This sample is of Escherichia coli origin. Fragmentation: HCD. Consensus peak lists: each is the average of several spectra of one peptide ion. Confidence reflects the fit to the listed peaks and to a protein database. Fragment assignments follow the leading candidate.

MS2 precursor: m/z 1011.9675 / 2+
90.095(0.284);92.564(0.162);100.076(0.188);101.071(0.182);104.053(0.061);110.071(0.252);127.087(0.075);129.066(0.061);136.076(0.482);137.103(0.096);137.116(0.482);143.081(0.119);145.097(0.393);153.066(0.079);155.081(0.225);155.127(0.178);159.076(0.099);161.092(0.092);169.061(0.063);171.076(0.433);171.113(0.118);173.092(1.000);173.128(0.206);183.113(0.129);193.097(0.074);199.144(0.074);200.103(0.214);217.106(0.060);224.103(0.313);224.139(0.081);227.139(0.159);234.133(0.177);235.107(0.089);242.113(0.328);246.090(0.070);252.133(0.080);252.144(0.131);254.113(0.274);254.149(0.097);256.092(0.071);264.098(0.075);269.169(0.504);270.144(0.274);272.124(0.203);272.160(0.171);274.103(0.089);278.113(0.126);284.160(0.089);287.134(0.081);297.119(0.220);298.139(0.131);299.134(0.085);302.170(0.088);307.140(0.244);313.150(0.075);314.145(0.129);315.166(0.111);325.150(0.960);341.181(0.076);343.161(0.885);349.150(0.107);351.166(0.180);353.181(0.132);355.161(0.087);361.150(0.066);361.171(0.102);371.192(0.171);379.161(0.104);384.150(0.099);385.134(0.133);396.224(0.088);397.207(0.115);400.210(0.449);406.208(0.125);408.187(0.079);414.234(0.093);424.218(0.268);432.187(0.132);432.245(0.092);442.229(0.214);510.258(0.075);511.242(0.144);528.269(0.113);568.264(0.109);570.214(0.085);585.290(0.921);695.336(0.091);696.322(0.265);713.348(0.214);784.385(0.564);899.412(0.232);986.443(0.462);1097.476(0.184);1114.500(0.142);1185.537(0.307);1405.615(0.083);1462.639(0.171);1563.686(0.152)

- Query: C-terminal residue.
  Lysine, symbol K.

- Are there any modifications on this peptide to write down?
  Yes - a heavy SILAC label on K20.

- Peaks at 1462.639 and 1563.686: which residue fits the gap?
  The two peaks differ by 101.047; this matches threonine (T), residue mass 101.048.

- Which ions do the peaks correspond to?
  Imm-Q at 101.071, Imm-M at 104.053, Imm-Y at 136.076, y1-H2O at 137.116, a2 at 145.097, b2-H2O at 155.081, y1 at 155.127, int(TG) at 159.076, b2 at 173.092, int(AQ) at 200.103, int(YA) at 235.107, b3-H2O at 242.113, int(MN) at 246.090, y2-NH3 at 252.144, int(SDA-H2O) at 256.092, y2 at 269.169, int(SDA) at 274.103, int(GGY) at 278.113, int(TVT-H2O) at 284.160, int(AQS) at 287.134, int(TVT) at 302.170, int(QGQ) at 314.145, int(VTGG) at 315.166, b4-H2O at 343.161, int(GGYA) at 349.150, b4 at 361.171, int(TGGY) at 379.161, y3 at 400.210, b5-H2O at 442.229, y4-H2O at 510.258, y4-NH3 at 511.242, y4 at 528.269, y5-NH3 at 568.264, y5 at 585.290, y6-NH3 at 696.322, y6 at 713.348, y7 at 784.385, y8 at 899.412, y9 at 986.443, y10-NH3 at 1097.476, y10 at 1114.500, y11 at 1185.537, y13 at 1405.615, y14 at 1462.639, y15 at 1563.686

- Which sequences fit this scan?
  - ATSTVTGGYAQSDAQGQMNK[+8.0142] (firm)